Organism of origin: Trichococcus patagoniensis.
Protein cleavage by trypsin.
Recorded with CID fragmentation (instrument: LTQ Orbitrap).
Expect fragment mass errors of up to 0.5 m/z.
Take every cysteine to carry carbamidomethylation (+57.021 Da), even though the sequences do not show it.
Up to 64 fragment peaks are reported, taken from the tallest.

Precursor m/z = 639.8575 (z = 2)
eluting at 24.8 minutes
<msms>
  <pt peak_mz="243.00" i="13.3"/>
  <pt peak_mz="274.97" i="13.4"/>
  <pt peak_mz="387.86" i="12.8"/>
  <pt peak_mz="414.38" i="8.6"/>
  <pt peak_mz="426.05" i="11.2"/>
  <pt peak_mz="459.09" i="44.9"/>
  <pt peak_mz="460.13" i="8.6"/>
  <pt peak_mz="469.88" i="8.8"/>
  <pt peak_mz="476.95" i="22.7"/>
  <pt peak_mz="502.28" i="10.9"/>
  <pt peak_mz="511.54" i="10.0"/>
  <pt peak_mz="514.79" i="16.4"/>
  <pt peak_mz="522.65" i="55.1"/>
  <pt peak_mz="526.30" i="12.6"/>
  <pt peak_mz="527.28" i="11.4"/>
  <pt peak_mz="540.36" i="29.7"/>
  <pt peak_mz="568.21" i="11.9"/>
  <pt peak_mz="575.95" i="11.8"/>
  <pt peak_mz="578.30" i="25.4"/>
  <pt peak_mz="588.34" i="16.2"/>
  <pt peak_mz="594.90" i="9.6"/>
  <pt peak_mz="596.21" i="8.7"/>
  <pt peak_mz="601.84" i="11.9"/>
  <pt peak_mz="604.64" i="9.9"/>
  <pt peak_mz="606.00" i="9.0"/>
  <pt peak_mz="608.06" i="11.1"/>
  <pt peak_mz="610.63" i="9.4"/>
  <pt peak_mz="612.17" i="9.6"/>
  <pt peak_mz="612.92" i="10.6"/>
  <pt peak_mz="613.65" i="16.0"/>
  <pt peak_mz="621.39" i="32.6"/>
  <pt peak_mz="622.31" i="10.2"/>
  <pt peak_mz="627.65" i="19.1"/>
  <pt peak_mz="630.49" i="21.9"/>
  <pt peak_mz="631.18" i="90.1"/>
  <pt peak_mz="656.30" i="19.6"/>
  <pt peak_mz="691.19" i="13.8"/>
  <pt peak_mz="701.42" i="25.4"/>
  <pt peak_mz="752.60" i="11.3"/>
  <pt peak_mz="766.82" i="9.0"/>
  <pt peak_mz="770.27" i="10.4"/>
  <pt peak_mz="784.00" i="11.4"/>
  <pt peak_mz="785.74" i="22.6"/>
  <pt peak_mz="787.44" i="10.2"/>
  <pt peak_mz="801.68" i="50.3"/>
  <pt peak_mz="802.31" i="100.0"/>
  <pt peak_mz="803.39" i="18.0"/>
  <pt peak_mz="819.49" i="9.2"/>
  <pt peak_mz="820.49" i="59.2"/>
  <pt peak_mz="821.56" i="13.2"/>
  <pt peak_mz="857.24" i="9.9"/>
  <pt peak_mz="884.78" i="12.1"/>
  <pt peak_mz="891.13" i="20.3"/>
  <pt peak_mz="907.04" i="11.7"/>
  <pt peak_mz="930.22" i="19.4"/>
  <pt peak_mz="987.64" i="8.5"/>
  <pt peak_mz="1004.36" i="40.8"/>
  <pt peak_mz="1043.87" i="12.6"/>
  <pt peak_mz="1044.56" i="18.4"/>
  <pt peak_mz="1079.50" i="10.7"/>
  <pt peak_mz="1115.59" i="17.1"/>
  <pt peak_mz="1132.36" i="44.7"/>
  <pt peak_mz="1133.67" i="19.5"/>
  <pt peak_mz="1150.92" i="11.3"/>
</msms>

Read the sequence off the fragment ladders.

With m/z 639.8575 and charge 2+, the precursor has a neutral mass of 1277.700 Da.

y series | from C-terminus | start H2O + H+ (19.018):
y2 274.97: +255.95 = perhaps K/Q + K/Q
y4 459.09: +184.12 = a gap (could be A + L/I, or P + S, in either order)
y5 588.34: +129.25 = E
y6 701.42: +113.08 = L/I
y7 802.31: +100.89 = T
y8 930.22: +127.91 = K/Q
y9 1044.56: +114.34 = N
Taking the last y ion from MH+ leaves 234.15 = a gap (could be A + Y, or F + S, or H + P, or M(+15.99) + S, in either order)

The b-ion series, read from the N-terminus, with a start of 1.007 (one proton):
b ion 476.95: +475.94 = a stretch of undetermined residues
b ion 578.30: +101.35 = T
b ion 691.19: +112.89 = L/I
b ion 820.49: +129.30 = E
b ion 891.13: +70.64 = A
b ion 1004.36: +113.23 = L/I
b ion 1132.36: +128.00 = K/Q
MH+ minus water minus the last b ion: 128.34 = K/Q

That gives [234.15 Da]N(K/Q)TLEAL(K/Q)(K/Q); these steps do not settle the rest. Each L may be isoleucine.

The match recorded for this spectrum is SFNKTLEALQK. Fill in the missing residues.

Gap 234.15 -> SF (234.100)
Whole peptide: calculated 1277.698 Da, measured 1277.700.

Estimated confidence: high
Peak assignments:
  274.97 y2 +QK
  459.09 y4 +AL
  588.34 y5 +E
  701.42 y6 +L
  802.31 y7 +T
  930.22 y8 +K
  1044.56 y9 +N
  522.65 y9^2
  596.21 y10^2 +F
  476.95 b4
  578.30 b5 +T
  691.19 b6 +L
  820.49 b7 +E
  891.13 b8 +A
  1004.36 b9 +L
  1132.36 b10 +Q
  631.18 p-H2O^2
  803.39 y7 iso1
  821.56 b7 iso1